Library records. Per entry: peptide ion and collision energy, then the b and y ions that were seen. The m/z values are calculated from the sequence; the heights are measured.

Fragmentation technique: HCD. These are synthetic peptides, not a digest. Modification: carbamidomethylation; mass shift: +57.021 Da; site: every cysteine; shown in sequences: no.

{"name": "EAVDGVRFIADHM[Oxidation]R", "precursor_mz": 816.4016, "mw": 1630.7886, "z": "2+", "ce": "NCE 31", "mz": [175.119, 201.087, 322.154, 415.182, 459.213, 472.204, 571.272, 609.314, 645.277, 655.828, 727.373, 729.346, 751.880, 758.361, 905.430, 987.526, 1058.563, 1173.590, 1310.649, 1457.684], "ab": [20, 5, 2, 1, 55, 2, 1, 59, 2, 4, 5, 2, 5, 3, 3, 1, 2, 100, 2, 2], "annotation": ["y1+", "b2+", "y2+", "b4+", "y3+", "b5+", "b6+", "y10++", "y5+", "b12++", "b7+", "b13++", "y13++", "y6+", "y7+", "b9+", "b10+", "b11+", "b12+", "b13+"]}

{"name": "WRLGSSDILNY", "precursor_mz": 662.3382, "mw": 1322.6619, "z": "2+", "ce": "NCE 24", "mz": [182.081, 296.124, 343.188, 401.696, 409.208, 456.272, 458.238, 514.780, 522.292, 571.801, 600.325, 802.384, 915.468, 981.489, 1028.552, 1142.595], "ab": [38, 58, 4, 4, 14, 2, 14, 17, 3, 41, 2, 19, 64, 3, 100, 23], "annotation": ["y1+", "y2+", "b2+", "b7++", "y3+", "b3+", "b8++", "b9++", "y4+", "b10++", "b5+", "b7+", "b8+", "y9+", "b9+", "b10+"]}

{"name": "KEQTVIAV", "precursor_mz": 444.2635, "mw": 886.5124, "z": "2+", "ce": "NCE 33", "mz": [118.086, 189.123, 244.129, 258.145, 293.663, 302.207, 350.205, 386.203, 487.251, 586.320, 699.404, 770.441], "ab": [98, 100, 6, 7, 2, 3, 3, 10, 14, 63, 34, 13], "annotation": ["y1+", "y2+", "b4++", "b2+", "b5++", "y3+", "b6++", "b3+", "b4+", "b5+", "b6+", "b7+"]}

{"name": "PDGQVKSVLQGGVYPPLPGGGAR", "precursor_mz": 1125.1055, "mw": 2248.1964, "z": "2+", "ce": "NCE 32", "mz": [398.167, 497.235, 514.273, 625.330, 724.410, 811.431, 821.463, 924.515, 984.526, 1019.066, 1052.573, 1140.616, 1197.637, 1265.685, 1325.696, 1428.748, 1438.780, 1537.849, 1624.881, 1735.938, 1752.976], "ab": [31, 21, 53, 17, 9, 18, 100, 13, 28, 14, 12, 10, 45, 9, 17, 14, 32, 14, 34, 9, 12], "annotation": ["b4+", "b5+", "y6+", "b6+", "y8+", "b8+", "y9+", "b9+", "y10+", "y21++", "b10+", "y12+", "y13+", "b13+", "y14+", "b14+", "y15+", "y16+", "y17+", "b17+", "y18+"]}

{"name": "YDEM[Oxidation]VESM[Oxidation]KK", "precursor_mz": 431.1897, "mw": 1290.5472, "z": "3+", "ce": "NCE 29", "mz": [147.113, 255.141, 275.208, 279.098, 319.663, 369.197, 408.140, 422.243, 442.714, 507.236, 509.275, 555.176, 564.749, 638.318, 737.386, 884.422], "ab": [28, 5, 19, 27, 4, 6, 22, 5, 34, 24, 69, 20, 100, 81, 49, 14], "annotation": ["y1+", "y4++", "y2+", "b2+", "y5++", "y6++", "b3+", "y3+", "y7++", "y8++", "y4+", "b4+", "y9++", "y5+", "y6+", "y7+"]}

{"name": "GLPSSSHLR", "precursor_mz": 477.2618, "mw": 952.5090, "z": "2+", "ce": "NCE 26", "mz": [171.113, 175.119, 288.203, 300.167, 343.683, 392.209, 425.262, 448.751, 512.294, 599.326, 686.358, 783.411], "ab": [3, 3, 1, 1, 2, 100, 1, 1, 2, 7, 10, 19], "annotation": ["b2+", "y1+", "y2+", "y5++", "y6++", "y7++", "y3+", "y8++", "y4+", "y5+", "y6+", "y7+"]}

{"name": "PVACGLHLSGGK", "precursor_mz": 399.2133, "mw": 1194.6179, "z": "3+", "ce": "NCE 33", "mz": [147.113, 197.128, 204.134, 261.156, 268.166, 299.669, 348.188, 356.211, 368.184, 384.722, 424.726, 428.196, 461.272, 464.737, 485.218, 500.256, 549.790, 598.331, 711.415, 735.361, 768.436, 928.467, 999.504], "ab": [31, 47, 23, 38, 15, 35, 100, 3, 23, 14, 4, 2, 80, 88, 14, 69, 12, 82, 15, 7, 84, 33, 16], "annotation": ["y1+", "b2+", "y2+", "y3+", "b3+", "y6++", "y4+", "y7++", "b7++", "y8++", "b8++", "b4+", "y5+", "y9++", "b5+", "y10++", "y11++", "y6+", "y7+", "b7+", "y8+", "y9+", "y10+"]}

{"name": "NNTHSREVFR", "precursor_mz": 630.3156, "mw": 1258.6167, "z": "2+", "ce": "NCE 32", "mz": [175.119, 229.093, 420.191, 421.256, 465.749, 469.726, 516.273, 554.232, 573.294, 710.333, 839.375, 938.444, 1085.512], "ab": [100, 23, 15, 25, 16, 20, 19, 8, 14, 10, 15, 10, 40], "annotation": ["y1+", "b2+", "b7++", "y3+", "y7++", "b8++", "y8++", "b5+", "y9++", "b6+", "b7+", "b8+", "b9+"]}